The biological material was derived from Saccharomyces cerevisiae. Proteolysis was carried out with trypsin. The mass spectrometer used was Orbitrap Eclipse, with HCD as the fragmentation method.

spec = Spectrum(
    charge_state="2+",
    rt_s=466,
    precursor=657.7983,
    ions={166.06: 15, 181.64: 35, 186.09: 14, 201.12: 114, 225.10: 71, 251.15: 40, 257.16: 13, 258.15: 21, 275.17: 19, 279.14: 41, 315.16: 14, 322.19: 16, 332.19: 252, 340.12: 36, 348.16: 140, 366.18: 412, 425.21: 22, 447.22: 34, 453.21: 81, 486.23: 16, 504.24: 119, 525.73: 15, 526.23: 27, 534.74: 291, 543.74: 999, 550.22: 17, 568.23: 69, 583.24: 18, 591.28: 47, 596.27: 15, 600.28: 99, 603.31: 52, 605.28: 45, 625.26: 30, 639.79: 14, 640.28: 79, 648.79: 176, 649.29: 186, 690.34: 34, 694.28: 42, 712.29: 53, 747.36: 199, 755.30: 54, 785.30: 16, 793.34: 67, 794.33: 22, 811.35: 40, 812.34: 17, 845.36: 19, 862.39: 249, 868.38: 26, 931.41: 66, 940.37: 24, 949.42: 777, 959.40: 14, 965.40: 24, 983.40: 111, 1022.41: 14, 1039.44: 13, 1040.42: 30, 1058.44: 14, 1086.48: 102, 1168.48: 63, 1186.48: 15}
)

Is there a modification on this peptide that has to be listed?
The answer is no.

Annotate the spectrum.
186.09: internal GQ
201.12: a2
225.10: internal HS
251.15: internal IH
257.16: y2-18
258.15: y2-17
275.17: y2
315.16: y3-17
332.19: y3
340.12: internal HSD
348.16: b3-18
366.18: b3
425.21: a4
447.22: y4
453.21: b4
486.23: y5-18
504.24: y5
534.74: y11-18^2
543.74: y11^2
550.22: b5-18
568.23: b5
591.28: y12-18^2
600.28: y12^2
603.31: y6
625.26: b6
648.79: prec-18^2
649.29: prec-18^2+i
690.34: y7
694.28: b7-18
712.29: b7
747.36: y8
793.34: b8-18
811.35: b8
845.36: y9-17
862.39: y9
868.38: b9
931.41: y10-18
949.42: y10
965.40: b10-18
983.40: b10
1022.41: b11-18
1040.42: b11
1086.48: y11
1168.48: b12

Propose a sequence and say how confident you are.
DIHSDGSVGDGQK [very high]

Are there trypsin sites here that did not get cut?
Zero missed sites.

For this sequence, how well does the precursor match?
Against the calculated m/z of 657.7997, the error is -2.1 ppm.

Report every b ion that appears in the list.
b3, b4, b5, b6, b7, b8, b9, b10, b11 and b12.